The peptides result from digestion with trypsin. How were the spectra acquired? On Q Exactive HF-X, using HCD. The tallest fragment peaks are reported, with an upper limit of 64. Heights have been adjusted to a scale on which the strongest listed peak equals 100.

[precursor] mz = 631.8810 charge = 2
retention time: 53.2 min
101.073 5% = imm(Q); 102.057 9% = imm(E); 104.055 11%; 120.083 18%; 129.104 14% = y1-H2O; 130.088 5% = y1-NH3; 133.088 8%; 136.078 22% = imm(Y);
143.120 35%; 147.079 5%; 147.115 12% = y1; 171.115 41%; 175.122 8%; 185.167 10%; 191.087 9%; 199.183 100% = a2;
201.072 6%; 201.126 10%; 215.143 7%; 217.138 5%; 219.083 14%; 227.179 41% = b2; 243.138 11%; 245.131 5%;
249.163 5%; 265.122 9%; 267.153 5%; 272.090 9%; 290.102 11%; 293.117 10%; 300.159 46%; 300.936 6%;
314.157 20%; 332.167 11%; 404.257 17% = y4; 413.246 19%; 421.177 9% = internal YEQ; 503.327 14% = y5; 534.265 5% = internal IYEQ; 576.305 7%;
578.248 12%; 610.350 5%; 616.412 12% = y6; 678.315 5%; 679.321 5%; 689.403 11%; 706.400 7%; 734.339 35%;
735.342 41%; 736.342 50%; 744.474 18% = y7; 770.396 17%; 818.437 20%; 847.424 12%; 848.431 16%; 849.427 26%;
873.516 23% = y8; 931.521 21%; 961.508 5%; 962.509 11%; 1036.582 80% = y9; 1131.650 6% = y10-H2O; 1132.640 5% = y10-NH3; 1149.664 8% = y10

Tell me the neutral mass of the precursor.
The calculation (m/z − 1.00728) × 2 returns 1261.747 Da.

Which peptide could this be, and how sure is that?
IIYEQIVSGLK
Confidence: near certain, 99%
Likely also present: MSILELNDVTK [z=2] - b2 219.083, b3 332.167, y5 576.305, y7 818.437, y8 931.521